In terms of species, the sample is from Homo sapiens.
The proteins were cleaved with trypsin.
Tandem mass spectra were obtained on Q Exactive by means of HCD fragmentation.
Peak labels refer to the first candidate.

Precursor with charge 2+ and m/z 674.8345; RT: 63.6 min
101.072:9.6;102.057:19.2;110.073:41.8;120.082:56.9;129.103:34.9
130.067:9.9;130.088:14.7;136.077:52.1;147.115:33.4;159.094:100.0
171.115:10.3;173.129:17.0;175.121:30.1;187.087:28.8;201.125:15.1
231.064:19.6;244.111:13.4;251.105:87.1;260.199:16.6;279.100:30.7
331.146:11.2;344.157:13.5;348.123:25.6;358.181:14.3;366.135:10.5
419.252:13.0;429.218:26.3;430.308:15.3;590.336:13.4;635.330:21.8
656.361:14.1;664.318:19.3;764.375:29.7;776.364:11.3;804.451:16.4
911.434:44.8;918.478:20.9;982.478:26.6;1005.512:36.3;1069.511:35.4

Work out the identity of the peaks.
147.115 -> y1, 260.199 -> y2, 430.308 -> y4, 590.336 -> y5, 918.478 -> y8, 1005.512 -> y9, 231.064 -> b2, 129.103 -> y1-H2O, 130.088 -> y1-NH3

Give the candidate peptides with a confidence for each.
1. DDLSNDVC[Carbamidomethyl]AVLK (99%)